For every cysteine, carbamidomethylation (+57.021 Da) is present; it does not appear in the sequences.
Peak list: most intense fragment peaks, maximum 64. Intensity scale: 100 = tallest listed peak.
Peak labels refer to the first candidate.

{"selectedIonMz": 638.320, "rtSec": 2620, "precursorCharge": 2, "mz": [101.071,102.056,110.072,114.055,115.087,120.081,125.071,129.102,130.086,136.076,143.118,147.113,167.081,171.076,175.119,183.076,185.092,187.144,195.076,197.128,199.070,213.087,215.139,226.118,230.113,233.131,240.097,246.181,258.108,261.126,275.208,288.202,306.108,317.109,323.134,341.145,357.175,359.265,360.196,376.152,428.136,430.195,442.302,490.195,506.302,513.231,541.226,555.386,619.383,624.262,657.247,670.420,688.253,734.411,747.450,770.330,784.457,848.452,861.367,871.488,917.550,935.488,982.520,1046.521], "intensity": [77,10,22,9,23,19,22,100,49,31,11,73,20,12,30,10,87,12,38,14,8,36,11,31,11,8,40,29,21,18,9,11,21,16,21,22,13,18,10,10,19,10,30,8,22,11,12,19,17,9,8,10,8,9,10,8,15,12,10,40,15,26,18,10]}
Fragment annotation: 101.071 -> Q immonium | 129.102 -> y1-H2O+ | 130.086 -> y1-NH3+ | 147.113 -> y1+ | 185.092 -> a2+ | 195.076 -> b2-H2O+ | 213.087 -> b2+ | 246.181 -> y2+ | 317.109 -> internal-SND | 323.134 -> b3-H2O+ | 341.145 -> b3+ | 359.265 -> y3+ | 360.196 -> internal-M[Oxidation]LV | 376.152 -> internal-DIM[Oxidation] | 430.195 -> internal-SNDI | 442.302 -> y4-CH4SO+ | 490.195 -> internal-NDIM[Oxidation] | 506.302 -> y4+ | 555.386 -> y5-CH4SO+ | 619.383 -> y5+ | 657.247 -> b6+ | 734.411 -> y6+ | 770.330 -> b7+ | 784.457 -> y7-CH4SO+ | 848.452 -> y7+ | 871.488 -> y8-CH4SO+ | 935.488 -> y8+ | 1046.521 -> y9-NH3+
Possible identities:
1. DPQSNDIM[Oxidation]LVK (99%)
PTMs: oxidation on M8; Theoretical neutral mass: 1274.6177 Da; Backbone bonds with an ion: 9 of 10; Species: Homo sapiens; Precursor neutral mass: 1274.625 Da

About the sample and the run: The sample was prepared from Homo sapiens. Experimental condition: material: peripheral blood mononuclear cells; treatment: inflammatory stimulation plus dexamethasone; extract: nuclear proteins; method: Q Exactive LC-MS/MS. MS/MS fragmentation: HCD.